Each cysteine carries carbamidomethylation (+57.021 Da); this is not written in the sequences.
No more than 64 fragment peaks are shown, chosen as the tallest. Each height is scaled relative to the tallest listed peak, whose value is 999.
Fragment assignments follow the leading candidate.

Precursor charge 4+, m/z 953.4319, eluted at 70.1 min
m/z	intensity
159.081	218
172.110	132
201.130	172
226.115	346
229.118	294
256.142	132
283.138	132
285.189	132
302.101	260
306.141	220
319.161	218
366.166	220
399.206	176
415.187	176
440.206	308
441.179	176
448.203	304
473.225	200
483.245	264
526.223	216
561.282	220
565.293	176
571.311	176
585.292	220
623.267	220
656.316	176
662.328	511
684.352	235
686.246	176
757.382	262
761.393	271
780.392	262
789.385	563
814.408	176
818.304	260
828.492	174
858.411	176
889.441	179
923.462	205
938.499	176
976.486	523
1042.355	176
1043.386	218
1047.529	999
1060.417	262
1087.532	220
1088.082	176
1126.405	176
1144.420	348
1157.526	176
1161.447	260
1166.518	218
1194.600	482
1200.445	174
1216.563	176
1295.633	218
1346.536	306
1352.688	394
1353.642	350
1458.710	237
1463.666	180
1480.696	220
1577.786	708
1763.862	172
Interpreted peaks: 319.161 = y3+ | 448.203 = y4+ | 561.282 = y5+ | 662.328 = y6+ | 761.393 = y7+ | 889.441 = y8+ | 976.486 = y9+ | 1047.529 = y10+ | 1194.600 = y11+ | 1295.633 = y12+ | 1352.688 = y13+ | 1480.696 = y14+ | 1577.786 = y15+ | 789.385 = y15++ | 1763.862 = y16+ | 818.304 = b7+ | 1060.417 = b9+ | 1161.447 = b10+ | 1346.536 = b12+ | 1463.666 = y14-NH3+ | 780.392 = y15-H2O++ | 526.223 = b5-NH3+ | 1042.355 = b9-H2O+ | 1043.386 = b9-NH3+ | 1144.420 = b10-NH3+ | 1200.445 = b11-H2O+ | 172.110 = a2+ | 285.189 = a3+ | 226.115 = int. PQ | 229.118 = int. ID | 283.138 = int. PQG | 302.101 = int. EGD | 306.141 = int. GTF | 415.187 = int. AIDD
Best hit: QAIDDDCNQTGQMTAGLLDWPQGTFASQVTLEGDK
Confidence: very high, 99%
Runners-up: none found
PTMs: only the fixed ones | Calculated monoisotopic mass: 3809.7149 Da | Explained intensity: 63% | Bonds covered: 18 of 34 | Residues whose order the peaks leave open: Q1-C7, N8-Q9, G11-Q12, M13-D19, G33-K35

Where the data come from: The digestion used trypsin.